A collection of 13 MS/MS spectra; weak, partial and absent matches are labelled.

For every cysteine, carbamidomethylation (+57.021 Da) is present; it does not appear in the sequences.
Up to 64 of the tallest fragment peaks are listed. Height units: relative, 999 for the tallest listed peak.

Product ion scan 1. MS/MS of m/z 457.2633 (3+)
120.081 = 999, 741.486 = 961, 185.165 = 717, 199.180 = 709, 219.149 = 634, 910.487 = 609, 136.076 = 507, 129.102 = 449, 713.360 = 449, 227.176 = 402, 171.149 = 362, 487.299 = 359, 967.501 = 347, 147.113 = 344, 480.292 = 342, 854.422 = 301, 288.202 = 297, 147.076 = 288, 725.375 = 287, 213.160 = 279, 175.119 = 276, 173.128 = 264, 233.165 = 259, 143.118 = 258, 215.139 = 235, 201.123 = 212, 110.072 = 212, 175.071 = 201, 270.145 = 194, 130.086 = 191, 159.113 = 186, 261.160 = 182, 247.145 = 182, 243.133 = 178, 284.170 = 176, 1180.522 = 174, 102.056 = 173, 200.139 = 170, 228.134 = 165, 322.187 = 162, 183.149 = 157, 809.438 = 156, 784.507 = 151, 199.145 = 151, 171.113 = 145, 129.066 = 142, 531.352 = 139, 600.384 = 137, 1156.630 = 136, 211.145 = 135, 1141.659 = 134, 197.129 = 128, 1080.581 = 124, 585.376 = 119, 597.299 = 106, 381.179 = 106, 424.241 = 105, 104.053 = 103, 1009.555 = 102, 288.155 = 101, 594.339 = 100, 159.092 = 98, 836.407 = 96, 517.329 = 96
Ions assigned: y1 +K at 147.113, y4 +ELK at 517.329, y6 +YE at 809.438, y7 +T at 910.487, y8 +V at 1009.555, y9 +F at 1156.630, b2 +VL at 213.160, y1-H2O at 129.102, y1-NH3 at 130.086, a2 at 185.165, imm E at 102.056, imm F at 120.081, imm Y at 136.076
Leading candidate: VLFVTYEELKK with an M+1 precursor [fairly confident]

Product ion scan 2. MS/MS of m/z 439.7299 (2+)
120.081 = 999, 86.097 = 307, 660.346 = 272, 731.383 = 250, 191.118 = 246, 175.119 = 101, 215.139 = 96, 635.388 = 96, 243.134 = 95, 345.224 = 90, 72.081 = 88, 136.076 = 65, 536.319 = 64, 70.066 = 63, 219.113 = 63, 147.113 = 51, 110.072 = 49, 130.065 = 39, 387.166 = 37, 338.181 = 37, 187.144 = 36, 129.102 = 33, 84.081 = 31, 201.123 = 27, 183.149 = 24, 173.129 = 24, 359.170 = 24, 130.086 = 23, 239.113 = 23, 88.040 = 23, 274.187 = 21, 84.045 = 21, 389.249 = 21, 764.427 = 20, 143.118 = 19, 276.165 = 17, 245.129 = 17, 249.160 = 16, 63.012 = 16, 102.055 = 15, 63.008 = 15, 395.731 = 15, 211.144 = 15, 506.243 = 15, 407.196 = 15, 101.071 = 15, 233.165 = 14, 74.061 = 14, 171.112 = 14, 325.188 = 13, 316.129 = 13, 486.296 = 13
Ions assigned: y1 +R at 175.119, y2 +V at 274.187, y3 +A at 345.224, y6 +D[Dehydrated]FA at 660.346, y7 +A at 731.383, b2 +FA at 219.113, b3 +D[Dehydrated] at 316.129, a2 at 191.118, AV-CO internal at 143.118, AV internal at 171.112, AD[Dehydrated]FA internal at 387.166, imm V at 72.081, imm F at 120.081
Leading candidate: FAD[Dehydrated]FAAVR [fairly confident]

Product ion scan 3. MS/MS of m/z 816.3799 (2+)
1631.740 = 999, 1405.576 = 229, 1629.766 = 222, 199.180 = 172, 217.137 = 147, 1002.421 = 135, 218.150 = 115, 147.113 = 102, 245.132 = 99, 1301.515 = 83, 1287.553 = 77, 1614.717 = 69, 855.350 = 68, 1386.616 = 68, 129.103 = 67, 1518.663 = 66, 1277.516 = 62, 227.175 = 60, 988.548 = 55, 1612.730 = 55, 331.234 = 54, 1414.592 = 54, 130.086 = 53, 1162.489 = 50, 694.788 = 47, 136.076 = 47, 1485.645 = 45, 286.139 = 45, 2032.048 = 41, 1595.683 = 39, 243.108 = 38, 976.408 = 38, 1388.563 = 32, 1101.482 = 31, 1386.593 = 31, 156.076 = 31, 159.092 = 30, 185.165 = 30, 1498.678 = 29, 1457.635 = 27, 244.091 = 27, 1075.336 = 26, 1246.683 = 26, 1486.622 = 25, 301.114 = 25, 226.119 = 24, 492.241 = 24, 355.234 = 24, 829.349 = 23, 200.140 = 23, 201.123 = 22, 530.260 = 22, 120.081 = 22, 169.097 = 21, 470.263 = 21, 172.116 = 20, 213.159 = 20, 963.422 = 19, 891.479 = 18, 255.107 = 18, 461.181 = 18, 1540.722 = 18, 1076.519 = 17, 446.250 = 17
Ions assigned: y1 +K at 147.113, y2 +A at 218.150, y3 +I at 331.234, y7 at 829.349, y8 +F at 976.408, y9 +W at 1162.489, y10 +D at 1277.516, y11 +Q at 1405.576, y12 +I at 1518.663, b2 +LI at 227.175, b3 +Q at 355.234, b4 +D at 470.263, b7 +WFC at 963.422, b10 +NSD[Cation:Na] at 1301.515, b11 +I at 1414.592, b12 +A at 1485.645, y1-H2O at 129.103, y1-NH3 at 130.086, y2-H2O at 200.140, y2-NH3 at 201.123, y11-NH3 at 1388.563, y11-NH3(2+) at 694.788, a2 at 199.180, a11 at 1386.616, p at 1631.740, imm F at 120.081, imm W at 159.092
Leading candidate: LIQDWFCNSDIAK with a sodium ion in place of a proton (+21.982 Da) (unlocalised) [fairly confident]

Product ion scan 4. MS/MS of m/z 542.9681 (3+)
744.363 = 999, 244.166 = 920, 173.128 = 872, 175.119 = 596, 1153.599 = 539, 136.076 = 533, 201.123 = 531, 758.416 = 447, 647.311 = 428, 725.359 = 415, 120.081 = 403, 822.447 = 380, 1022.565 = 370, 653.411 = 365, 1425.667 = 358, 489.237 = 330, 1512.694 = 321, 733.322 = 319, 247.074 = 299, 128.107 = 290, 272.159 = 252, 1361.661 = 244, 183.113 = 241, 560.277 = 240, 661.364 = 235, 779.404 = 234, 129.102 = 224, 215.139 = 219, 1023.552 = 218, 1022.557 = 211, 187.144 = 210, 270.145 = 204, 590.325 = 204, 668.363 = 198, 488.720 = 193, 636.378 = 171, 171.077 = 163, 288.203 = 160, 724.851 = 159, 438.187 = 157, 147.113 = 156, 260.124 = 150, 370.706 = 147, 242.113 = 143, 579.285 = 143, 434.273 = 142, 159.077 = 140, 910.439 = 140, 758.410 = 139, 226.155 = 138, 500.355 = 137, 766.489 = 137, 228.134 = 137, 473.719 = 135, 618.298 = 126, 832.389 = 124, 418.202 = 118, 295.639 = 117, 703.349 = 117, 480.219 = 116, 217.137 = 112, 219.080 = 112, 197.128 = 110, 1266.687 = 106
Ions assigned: y1 +K at 147.113, y2 +P at 244.166, y8 at 822.447, y10 +SI at 1022.565, y11 +M at 1153.599, y12 +L at 1266.687, b2 +VT at 201.123, y1-H2O at 129.102, y2-H2O at 226.155, b2-H2O at 183.113, b3-H2O at 270.145, a2 at 173.128, TSA-H2O internal at 242.113, TSA internal at 260.124, SAL internal at 272.159
Leading candidate: VTSALMSIDGHGLVPK with an M+2 precursor [fairly confident]

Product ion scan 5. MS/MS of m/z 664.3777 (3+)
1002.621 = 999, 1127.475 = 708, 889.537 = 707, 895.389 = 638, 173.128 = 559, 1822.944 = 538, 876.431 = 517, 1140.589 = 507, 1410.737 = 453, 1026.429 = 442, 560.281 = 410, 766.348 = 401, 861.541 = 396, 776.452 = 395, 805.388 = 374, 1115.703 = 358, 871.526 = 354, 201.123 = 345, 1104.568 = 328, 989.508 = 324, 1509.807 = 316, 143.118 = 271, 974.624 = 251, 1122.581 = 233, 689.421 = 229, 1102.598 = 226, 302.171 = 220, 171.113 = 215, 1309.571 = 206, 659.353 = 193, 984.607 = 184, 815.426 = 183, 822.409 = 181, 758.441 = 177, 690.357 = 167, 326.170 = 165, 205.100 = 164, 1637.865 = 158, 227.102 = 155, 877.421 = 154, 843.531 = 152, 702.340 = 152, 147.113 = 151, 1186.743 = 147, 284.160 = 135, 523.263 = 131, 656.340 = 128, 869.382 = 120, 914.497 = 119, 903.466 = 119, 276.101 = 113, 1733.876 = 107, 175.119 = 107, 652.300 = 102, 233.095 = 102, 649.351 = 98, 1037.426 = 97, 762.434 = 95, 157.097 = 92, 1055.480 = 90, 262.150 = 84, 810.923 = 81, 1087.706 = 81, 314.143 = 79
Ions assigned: y1 +K at 147.113, y7 at 690.357, y8 +N[Deamidated] at 805.388, y9 +A at 876.431, y10 +I at 989.508, y11 +L at 1102.598, b6 at 689.421, b7 +S at 776.452, b8 +I at 889.537, b9 +L at 1002.621, b10 +I at 1115.703, b11 +A at 1186.743, b7-H2O at 758.441, b8-H2O at 871.526, b9-H2O at 984.607, b18-NH3(2+) at 914.497, a8 at 861.541, a9 at 974.624, a10 at 1087.706
Leading candidate: GKRPIHSILIAN[Deamidated]NGMAAVK [leaning]; or GKRPIHSILIANN[Deamidated]GMAAVK [doubtful]
These differ only in where the modification sits.

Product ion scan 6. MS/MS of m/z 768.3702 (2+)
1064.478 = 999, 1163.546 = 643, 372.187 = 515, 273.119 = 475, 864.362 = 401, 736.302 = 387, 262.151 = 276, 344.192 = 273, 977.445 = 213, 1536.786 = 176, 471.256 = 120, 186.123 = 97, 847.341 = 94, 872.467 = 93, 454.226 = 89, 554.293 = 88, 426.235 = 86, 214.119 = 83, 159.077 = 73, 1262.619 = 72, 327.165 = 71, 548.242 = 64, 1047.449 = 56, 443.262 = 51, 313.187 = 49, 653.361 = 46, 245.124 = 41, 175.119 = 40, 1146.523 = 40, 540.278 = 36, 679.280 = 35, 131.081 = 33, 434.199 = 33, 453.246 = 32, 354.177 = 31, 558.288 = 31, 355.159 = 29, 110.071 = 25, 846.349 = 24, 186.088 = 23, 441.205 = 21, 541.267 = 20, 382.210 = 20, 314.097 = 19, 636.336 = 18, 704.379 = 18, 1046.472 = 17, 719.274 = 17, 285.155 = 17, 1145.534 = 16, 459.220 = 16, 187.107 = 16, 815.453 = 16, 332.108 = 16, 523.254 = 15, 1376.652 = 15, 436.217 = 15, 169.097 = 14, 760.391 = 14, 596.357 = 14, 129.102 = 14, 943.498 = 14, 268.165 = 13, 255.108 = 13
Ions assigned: y1 +R at 175.119, y2 +S at 262.151, y4 +GD at 434.199, y5 +N at 548.242, y6 +M at 679.280, y7 +G at 736.302, y8 +Q at 864.362, y9 +I at 977.445, y10 +S at 1064.478, y11 +V at 1163.546, y12 +V at 1262.619, y13 +N at 1376.652, b2 +SA at 159.077, b3 +N at 273.119, b4 +V at 372.187, b5 +V at 471.256, b6 +S at 558.288, y7-NH3 at 719.274, y8-H2O at 846.349, y8-NH3 at 847.341, y10-H2O at 1046.472, y10-NH3 at 1047.449, y11-H2O at 1145.534, y11-NH3 at 1146.523, b3-H2O at 255.108, b4-H2O at 354.177, b4-NH3 at 355.159, b5-H2O at 453.246, b5-NH3 at 454.226, b6-H2O at 540.278, b7-H2O at 653.361, a2 at 131.081, a3 at 245.124, a4 at 344.192, a5 at 443.262, VS-H2O internal at 169.097, AN internal at 186.088, NV-CO internal at 186.123, VS internal at 187.107, NV internal at 214.119, ANV internal at 285.155, NVV internal at 313.187
Leading candidate: SANVVSIQGMNGDSR with an M+1 precursor [confident]

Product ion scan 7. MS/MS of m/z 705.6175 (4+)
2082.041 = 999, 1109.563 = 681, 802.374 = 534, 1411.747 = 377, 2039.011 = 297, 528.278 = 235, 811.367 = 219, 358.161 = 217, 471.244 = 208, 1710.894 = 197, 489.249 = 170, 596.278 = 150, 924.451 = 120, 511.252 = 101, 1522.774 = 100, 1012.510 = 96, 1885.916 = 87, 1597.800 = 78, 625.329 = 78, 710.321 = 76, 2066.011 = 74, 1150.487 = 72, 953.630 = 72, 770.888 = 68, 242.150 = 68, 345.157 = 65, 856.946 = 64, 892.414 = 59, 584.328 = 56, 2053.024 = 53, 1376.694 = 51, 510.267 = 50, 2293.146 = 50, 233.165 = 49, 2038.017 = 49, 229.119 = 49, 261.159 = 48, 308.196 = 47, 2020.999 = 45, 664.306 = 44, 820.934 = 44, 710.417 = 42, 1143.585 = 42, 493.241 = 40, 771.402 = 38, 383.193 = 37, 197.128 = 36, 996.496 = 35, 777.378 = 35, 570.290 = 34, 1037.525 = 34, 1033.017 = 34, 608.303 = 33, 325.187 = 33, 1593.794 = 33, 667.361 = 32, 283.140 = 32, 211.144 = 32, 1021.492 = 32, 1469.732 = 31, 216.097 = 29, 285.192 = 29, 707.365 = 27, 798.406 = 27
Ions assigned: y2 +NK at 261.159, y4 +PM at 489.249, y7 +PSE at 802.374, y9 +PI at 1012.510, y10 +P at 1109.563, y18 at 1885.916, y20 +PV at 2082.041, b3 +IGA at 242.150, b6 +ATN at 528.278, b7 +P at 625.329, b18 at 1710.894, y20-NH3(2+) at 1033.017, b6-H2O at 510.267, b6-NH3 at 511.252, b7-NH3 at 608.303, b16-H2O at 1522.774, PV internal at 197.128, PI internal at 211.144, TN internal at 216.097, PIP internal at 308.196, NPI internal at 325.187
Leading candidate: IGAATNPIPVADISPTVAPPIPSEPMNK with a sodium ion in place of a proton (+21.982 Da) (unlocalised) [tentative]

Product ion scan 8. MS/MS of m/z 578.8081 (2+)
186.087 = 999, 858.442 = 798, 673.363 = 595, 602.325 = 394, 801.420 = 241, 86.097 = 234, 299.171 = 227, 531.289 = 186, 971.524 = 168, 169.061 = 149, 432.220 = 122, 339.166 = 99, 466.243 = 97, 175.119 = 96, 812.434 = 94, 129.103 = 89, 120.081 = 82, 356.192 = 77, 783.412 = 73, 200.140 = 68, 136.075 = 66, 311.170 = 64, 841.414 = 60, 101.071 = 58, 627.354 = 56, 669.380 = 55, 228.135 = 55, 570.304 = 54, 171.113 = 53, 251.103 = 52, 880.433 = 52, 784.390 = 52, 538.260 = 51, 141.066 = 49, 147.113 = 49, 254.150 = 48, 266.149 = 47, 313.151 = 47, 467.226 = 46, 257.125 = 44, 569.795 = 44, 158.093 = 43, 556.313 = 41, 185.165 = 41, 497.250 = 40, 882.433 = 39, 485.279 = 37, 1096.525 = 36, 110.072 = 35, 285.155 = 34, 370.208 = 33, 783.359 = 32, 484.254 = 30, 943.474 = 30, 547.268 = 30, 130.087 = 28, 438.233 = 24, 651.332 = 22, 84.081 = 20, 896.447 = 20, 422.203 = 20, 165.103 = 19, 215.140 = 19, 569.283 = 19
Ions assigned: y1 +R at 175.119, y4 +S[Formyl]AA at 432.220, y5 +V at 531.289, y6 +A at 602.325, y7 +A at 673.363, y8 +Q at 801.420, y9 +G at 858.442, y10 +L at 971.524, b2 +AN at 186.087, b3 +L at 299.171, b4 +G at 356.192, b5 +Q at 484.254, y8-H2O at 783.412, y8-NH3 at 784.390, y9-NH3 at 841.414, b2-NH3 at 169.061, b4-NH3 at 339.166, b5-H2O at 466.243, b5-NH3 at 467.226, b6-NH3 at 538.260, a2 at 158.093, LG internal at 171.113, NL-CO internal at 200.140, NL internal at 228.135, GQA internal at 257.125, NLG internal at 285.155, LGQA internal at 370.208, imm L/I at 86.097, imm Q at 101.071
Leading candidate: ANLGQAAVS[Formyl]AAR [leaning]

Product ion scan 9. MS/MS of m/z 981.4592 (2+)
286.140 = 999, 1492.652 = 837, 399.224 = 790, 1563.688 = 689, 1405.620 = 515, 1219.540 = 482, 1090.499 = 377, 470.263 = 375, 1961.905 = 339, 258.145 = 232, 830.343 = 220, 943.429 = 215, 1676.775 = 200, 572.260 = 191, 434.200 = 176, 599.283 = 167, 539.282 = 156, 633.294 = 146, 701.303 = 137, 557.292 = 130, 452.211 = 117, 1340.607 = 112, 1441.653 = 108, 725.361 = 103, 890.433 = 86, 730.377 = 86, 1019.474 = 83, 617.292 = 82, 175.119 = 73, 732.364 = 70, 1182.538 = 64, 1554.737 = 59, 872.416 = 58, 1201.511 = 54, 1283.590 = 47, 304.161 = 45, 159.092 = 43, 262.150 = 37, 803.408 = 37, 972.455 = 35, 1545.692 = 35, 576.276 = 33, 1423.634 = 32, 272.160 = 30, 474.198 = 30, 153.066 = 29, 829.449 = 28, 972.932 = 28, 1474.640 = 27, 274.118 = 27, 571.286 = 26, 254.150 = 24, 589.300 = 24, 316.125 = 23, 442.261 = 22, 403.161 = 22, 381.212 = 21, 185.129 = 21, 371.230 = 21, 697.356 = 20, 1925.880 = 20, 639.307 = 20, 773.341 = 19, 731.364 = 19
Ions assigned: y1 +R at 175.119, y2 +E at 304.161, y4 +HM at 572.260, y5 +E at 701.303, y6 +E at 830.343, y7 +L at 943.429, y8 +F at 1090.499, y9 +E at 1219.540, y10 +W at 1405.620, y11 +S at 1492.652, y12 +A at 1563.688, y13 +L at 1676.775, b3 +[Formyl]-SGL at 286.140, b4 +L at 399.224, b5 +A at 470.263, b6 +S at 557.292, b8 +WE at 872.416, b9 +F at 1019.474, y11-H2O at 1474.640, y12-H2O(2+) at 773.341, b4-H2O at 381.212, b6-H2O at 539.282, b7-H2O at 725.361, a3 at 258.145, a4 at 371.230, p-H2O(2+) at 972.455, p at 1961.905, LA internal at 185.129, LAS-H2O internal at 254.150, LAS internal at 272.160, SW internal at 274.118, SWE internal at 403.161, ASWE internal at 474.198, imm W at 159.092
Leading candidate: [Formyl]-SGLLASWEFLEEHMER [fairly confident]

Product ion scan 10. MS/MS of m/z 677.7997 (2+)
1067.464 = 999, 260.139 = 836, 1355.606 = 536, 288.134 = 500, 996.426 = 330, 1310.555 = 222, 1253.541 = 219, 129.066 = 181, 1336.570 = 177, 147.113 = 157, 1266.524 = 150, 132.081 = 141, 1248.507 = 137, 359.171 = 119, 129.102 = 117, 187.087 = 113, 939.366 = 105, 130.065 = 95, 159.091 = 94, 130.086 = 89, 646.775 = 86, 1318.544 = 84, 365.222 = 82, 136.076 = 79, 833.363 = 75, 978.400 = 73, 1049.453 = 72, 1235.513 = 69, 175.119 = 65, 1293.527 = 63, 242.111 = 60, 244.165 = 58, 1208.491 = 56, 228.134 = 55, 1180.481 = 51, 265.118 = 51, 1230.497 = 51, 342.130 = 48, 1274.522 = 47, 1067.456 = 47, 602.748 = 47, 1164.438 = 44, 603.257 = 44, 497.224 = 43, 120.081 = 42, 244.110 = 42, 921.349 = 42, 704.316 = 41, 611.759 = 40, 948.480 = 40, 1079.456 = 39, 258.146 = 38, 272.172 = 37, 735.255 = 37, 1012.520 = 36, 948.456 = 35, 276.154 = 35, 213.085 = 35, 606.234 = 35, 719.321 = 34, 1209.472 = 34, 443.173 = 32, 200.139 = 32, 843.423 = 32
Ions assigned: y1 +K at 147.113, y2 +E at 276.154, y7 at 833.363, y8 +Y at 996.426, y9 +A at 1067.464, y10 +W at 1253.541, b2 +TW at 288.134, b3 +A at 359.171, b8 at 978.400, b10 +TE at 1208.491, y1-H2O at 129.102, y1-NH3 at 130.086, y2-H2O at 258.146, y9-H2O at 1049.453, a2 at 260.139, imm F at 120.081, imm Y at 136.076, imm W at 159.091
Leading candidate: TWAYETFGTEK with a sodium ion in place of a proton (+21.982 Da) (unlocalised) [fairly confident]

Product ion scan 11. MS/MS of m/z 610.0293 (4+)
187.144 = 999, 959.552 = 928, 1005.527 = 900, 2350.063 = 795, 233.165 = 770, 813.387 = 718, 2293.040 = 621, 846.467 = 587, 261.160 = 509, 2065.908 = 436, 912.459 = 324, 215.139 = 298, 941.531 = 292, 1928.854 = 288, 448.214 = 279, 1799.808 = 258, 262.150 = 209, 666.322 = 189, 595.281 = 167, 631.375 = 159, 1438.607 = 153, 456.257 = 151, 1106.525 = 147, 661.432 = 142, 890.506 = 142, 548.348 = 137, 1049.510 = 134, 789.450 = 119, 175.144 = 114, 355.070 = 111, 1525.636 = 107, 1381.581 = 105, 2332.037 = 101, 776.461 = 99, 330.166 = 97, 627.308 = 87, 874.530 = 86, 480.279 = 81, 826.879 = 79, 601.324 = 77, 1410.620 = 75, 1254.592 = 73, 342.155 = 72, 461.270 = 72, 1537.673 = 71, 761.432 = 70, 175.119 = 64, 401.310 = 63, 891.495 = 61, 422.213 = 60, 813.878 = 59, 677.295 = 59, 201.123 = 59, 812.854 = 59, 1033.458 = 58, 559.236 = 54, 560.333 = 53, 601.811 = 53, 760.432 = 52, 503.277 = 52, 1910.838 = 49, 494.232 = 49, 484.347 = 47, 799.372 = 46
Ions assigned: y1 +R at 175.119, y2 +S at 262.150, y4 +GE at 448.214, y5 +F at 595.281, y6 +A at 666.322, y7 +F at 813.387, y8 +V at 912.459, y9 +H at 1049.510, y10 +G at 1106.525, y11(2+) +F at 627.308, y15(2+) at 826.879, y16 +F at 1799.808, y17 +E at 1928.854, y18 +H at 2065.908, y18(2+) at 1033.458, y21 +GGI at 2293.040, y22 +G at 2350.063, b15 at 1525.636, b16(2+) +V at 812.854, y17-H2O at 1910.838, y22-H2O at 2332.037, FGH internal at 342.155
Leading candidate: SGGGIHEFSD[Dehydrated]SQFGHVFAFGESR [leaning]; or SGGGIHEFS[Dehydrated]DSQFGHVFAFGESR [doubtful]; or SGGGIHEFSDS[Dehydrated]QFGHVFAFGESR [doubtful]
These differ only in where the modification sits.

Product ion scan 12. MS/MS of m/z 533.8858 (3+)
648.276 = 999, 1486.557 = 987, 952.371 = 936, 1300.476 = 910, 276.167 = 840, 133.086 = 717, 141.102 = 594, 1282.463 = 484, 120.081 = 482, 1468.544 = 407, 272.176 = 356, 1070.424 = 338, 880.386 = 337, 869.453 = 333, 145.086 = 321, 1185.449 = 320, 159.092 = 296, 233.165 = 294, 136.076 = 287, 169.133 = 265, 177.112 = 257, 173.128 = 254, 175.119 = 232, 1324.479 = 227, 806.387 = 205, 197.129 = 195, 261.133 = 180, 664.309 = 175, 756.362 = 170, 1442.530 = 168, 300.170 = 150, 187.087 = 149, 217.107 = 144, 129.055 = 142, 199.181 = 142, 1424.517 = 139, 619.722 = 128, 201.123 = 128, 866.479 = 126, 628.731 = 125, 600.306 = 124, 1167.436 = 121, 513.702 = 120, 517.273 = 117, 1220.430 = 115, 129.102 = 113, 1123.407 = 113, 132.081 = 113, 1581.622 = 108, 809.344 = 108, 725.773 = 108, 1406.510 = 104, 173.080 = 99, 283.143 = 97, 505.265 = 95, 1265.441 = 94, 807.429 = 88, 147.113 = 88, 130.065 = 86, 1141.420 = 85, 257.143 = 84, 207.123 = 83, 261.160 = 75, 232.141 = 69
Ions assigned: y1 +R at 175.119, y2 +T at 276.167, y5 +PCD at 648.276, y9 at 1070.424, y10 +D at 1185.449, y11 +D at 1300.476, y12 +W at 1486.557, b2 +LW at 300.170, b8 at 952.371, b11 +PCD at 1324.479, y10-H2O at 1167.436, y11-H2O at 1282.463, y12-H2O at 1468.544, a2 at 272.176, imm W at 159.092
Leading candidate: LWDDGVIDPCDTR and a calcium ion in place of two protons (+37.947 Da), position not fixed by the fragments [fairly confident]

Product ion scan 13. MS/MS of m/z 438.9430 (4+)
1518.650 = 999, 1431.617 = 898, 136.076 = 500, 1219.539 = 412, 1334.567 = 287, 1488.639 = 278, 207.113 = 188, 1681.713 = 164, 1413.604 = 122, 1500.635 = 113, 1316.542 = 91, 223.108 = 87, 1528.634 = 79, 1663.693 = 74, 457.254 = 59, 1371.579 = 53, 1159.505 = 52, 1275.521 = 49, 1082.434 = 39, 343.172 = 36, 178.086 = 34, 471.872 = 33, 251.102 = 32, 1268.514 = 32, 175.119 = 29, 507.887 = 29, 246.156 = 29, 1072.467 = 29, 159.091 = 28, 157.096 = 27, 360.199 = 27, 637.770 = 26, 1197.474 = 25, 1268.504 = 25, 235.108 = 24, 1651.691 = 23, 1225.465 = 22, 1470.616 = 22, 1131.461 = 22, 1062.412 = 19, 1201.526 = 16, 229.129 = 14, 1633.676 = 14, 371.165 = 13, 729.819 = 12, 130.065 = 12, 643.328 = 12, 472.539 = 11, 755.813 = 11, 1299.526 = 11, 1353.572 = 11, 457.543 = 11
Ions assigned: none made
Leading candidate: no peptide assigned

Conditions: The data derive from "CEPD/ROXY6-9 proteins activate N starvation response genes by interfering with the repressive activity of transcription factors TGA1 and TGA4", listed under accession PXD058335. organism=Arabidopsis thaliana. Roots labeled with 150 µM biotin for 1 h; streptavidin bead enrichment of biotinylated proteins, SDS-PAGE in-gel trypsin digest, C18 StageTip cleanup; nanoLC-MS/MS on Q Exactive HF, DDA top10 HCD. Proteins were subjected to digestion with trypsin. Note that the instrument was Q Exactive HF. These are deconvoluted peaks, so an ion of higher charge, the precursor included, can appear at its 1+ m/z.